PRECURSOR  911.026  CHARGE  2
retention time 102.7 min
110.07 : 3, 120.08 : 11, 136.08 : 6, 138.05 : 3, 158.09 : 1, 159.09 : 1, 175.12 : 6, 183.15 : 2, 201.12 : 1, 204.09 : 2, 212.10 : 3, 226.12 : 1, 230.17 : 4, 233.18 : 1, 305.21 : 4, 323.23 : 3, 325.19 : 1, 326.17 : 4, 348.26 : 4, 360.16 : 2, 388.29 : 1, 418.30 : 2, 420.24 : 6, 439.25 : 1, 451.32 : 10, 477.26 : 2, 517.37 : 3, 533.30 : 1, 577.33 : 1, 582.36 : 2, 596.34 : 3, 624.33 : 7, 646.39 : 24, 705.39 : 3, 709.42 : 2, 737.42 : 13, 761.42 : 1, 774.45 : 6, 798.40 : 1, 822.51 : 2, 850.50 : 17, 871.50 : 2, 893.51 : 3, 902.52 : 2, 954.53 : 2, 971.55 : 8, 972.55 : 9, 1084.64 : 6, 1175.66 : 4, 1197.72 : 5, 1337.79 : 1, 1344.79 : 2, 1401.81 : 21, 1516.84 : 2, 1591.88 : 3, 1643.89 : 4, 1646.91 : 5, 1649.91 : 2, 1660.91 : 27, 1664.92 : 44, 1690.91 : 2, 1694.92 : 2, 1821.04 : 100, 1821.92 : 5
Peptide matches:
* [+304.2071]-DGFLLPIDLSSLAR [99%]
Modifications: a TMTpro tag on the N-terminus
Calculated mass: 1820.0368 Da
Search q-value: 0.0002
From protein: MIF4G domain-containing protein (Mif4gd, Q6AXU7)
Observed mass: 1820.037 Da
What each peak is: 120.08 F immonium, 158.09 y1-NH3+, 175.12 y1+, 305.21 intact tag, 326.17 int. PID, 420.24 b1+, 439.25 int. LPID, 477.26 b2+, 533.30 y5+, 596.34 a3+, 624.33 b3+, 646.39 y6+, 709.42 a4+, 737.42 b4+, 761.42 y7+, 822.51 a5+, 850.50 b5+, 954.53 y9-NH3+, 971.55 y9+, 972.55 y9+ iso1, 1084.64 y10+, 1175.66 b8+, 1197.72 y11+, 1344.79 y12+, 1401.81 y13+, 1821.04 prec+

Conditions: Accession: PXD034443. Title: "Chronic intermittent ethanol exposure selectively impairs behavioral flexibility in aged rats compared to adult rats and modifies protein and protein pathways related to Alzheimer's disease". The sample derives from Rattus norvegicus. Sample details: material: hippocampus; time: young adult (8 weeks old at start); tmt mix: ethanol gavage and water gavage rats; fraction: 14. Protein digestion was performed with trypsin. Data acquired on Q Exactive HF.